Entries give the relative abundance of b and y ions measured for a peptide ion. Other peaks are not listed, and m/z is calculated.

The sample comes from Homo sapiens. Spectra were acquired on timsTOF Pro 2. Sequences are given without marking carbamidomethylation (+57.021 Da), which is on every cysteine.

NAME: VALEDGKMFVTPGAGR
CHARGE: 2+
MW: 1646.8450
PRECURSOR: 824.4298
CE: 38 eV
m/e | intensity % | Annotation
----- | ----- | -----
232.140 | 26 | y2
360.199 | 45 | y4
413.239 | 29 | b4
457.252 | 70 | y5
528.266 | 31 | b5
558.299 | 75 | y6
585.288 | 29 | b6
657.368 | 35 | y7
713.383 | 30 | b7
804.436 | 25 | y8
844.423 | 43 | b8
935.477 | 100 | y9
991.492 | 20 | b9
1063.572 | 24 | y10
1090.560 | 6 | b10
1120.593 | 30 | y11
1191.608 | 25 | b11
1235.620 | 28 | y12
1364.663 | 15 | y13
1477.747 | 6 | y14
//

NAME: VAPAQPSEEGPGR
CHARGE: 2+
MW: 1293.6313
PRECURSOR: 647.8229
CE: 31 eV
m/e | intensity % | Annotation
----- | ----- | -----
268.166 | 7 | b3
329.193 | 1 | y3
339.203 | 4 | b4
386.215 | 7 | y4
467.261 | 34 | b5
515.257 | 3 | y5
564.314 | 1 | b6
644.300 | 2 | y6
651.346 | 3 | b7
731.332 | 5 | y7
780.389 | 3 | b8
828.385 | 100 | y8
909.431 | 4 | b9
956.443 | 19 | y9
966.453 | 3 | b10
1027.480 | 7 | y10
1120.527 | 1 | b12
1124.533 | 11 | y11
//

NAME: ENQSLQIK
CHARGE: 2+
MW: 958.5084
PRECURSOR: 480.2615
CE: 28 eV
m/e | intensity % | Annotation
----- | ----- | -----
260.197 | 58 | y2
388.255 | 29 | y3
459.183 | 45 | b4
501.340 | 50 | y4
588.372 | 100 | y5
700.326 | 44 | b6
716.430 | 31 | y6
813.410 | 37 | b7
830.473 | 43 | y7
//

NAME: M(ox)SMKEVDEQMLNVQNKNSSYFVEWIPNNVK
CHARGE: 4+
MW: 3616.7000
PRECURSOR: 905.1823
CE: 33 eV
m/e | intensity % | Annotation
----- | ----- | -----
435.745 | 41 | y7(2+)
474.267 | 47 | y4
500.267 | 49 | y8(2+)
549.801 | 32 | y9(2+)
571.320 | 92 | y5
623.335 | 36 | y10(2+)
684.404 | 40 | y6
722.321 | 22 | b6
726.812 | 54 | b12(2+)
776.346 | 100 | b13(2+)
837.348 | 16 | b7
840.375 | 45 | b14(2+)
870.483 | 41 | y7
897.397 | 24 | b15(2+)
966.391 | 28 | b8
999.526 | 63 | y8
1018.466 | 33 | b17(2+)
1061.982 | 32 | b18(2+)
1083.553 | 53 | y18(2+)
1094.449 | 46 | b9
1098.594 | 29 | y9
1105.498 | 32 | b19(2+)
1140.574 | 43 | y19(2+)
1187.030 | 35 | b20(2+)
1245.663 | 20 | y10
1260.564 | 44 | b21(2+)
1310.098 | 61 | b22(2+)
1338.574 | 30 | b11
//

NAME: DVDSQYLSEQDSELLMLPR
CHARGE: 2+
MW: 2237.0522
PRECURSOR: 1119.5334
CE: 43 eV
m/e | intensity % | Annotation
----- | ----- | -----
272.172 | 77 | y2
330.130 | 93 | b3
385.256 | 51 | y3
516.296 | 60 | y4
629.380 | 71 | y5
708.284 | 60 | b6
742.464 | 14 | y6
821.368 | 79 | b7
958.539 | 29 | y8
1037.442 | 78 | b9
1073.566 | 79 | y9
1201.625 | 16 | y10
1417.699 | 100 | y12
//

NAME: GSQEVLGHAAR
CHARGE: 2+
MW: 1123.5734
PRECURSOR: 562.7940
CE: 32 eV
m/e | intensity % | Annotation
----- | ----- | -----
246.156 | 16 | y2
273.119 | 34 | b3
317.193 | 29 | y3
402.162 | 75 | b4
454.252 | 15 | y4
501.230 | 45 | b5
511.274 | 38 | y5
614.314 | 14 | b6
624.358 | 100 | y6
723.426 | 58 | y7
808.395 | 5 | b8
852.469 | 39 | y8
879.432 | 15 | b9
950.469 | 2 | b10
980.527 | 18 | y9
//

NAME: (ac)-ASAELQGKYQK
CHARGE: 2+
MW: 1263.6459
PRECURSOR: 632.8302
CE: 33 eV
m/e | intensity % | Annotation
----- | ----- | -----
272.124 | 43 | b3
275.171 | 34 | y2
401.167 | 100 | b4
438.235 | 37 | y3
514.251 | 52 | b5
566.330 | 33 | y4
623.351 | 47 | y5
642.309 | 15 | b6
699.331 | 47 | b7
751.410 | 35 | y6
827.426 | 7 | b8
864.494 | 48 | y7
990.489 | 41 | b9
993.536 | 96 | y8
1064.573 | 18 | y9
1118.548 | 37 | b10
1151.605 | 14 | y10
//

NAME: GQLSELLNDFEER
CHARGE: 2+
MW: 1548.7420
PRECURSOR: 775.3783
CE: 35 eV
m/e | intensity % | Annotation
----- | ----- | -----
299.171 | 54 | b3
304.162 | 38 | y2
386.203 | 32 | b4
433.204 | 74 | y3
515.246 | 48 | b5
580.273 | 22 | y4
628.330 | 54 | b6
695.299 | 35 | y5
741.414 | 48 | b7
809.342 | 74 | y6
855.457 | 35 | b8
922.427 | 100 | y7
970.484 | 47 | b9
1035.510 | 89 | y8
1117.552 | 18 | b10
1164.553 | 31 | y9
1246.595 | 16 | b11
1251.585 | 74 | y10
1364.669 | 34 | y11
1375.638 | 17 | b12
//

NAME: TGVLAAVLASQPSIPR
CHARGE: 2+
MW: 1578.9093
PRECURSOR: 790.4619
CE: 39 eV
m/e | intensity % | Annotation
----- | ----- | -----
258.145 | 8 | b3
272.172 | 18 | y2
371.229 | 13 | b4
385.256 | 13 | y3
442.266 | 36 | b5
472.288 | 11 | y4
513.303 | 33 | b6
569.341 | 43 | y5
612.372 | 31 | b7
697.399 | 17 | y6
725.456 | 13 | b8
784.431 | 20 | y7
796.493 | 41 | b9
855.468 | 100 | y8
883.525 | 15 | b10
968.552 | 18 | y9
1011.583 | 17 | b11
1067.621 | 19 | y10
1138.658 | 14 | y11
1209.695 | 6 | y12
1322.779 | 10 | y13
1421.848 | 3 | y14
//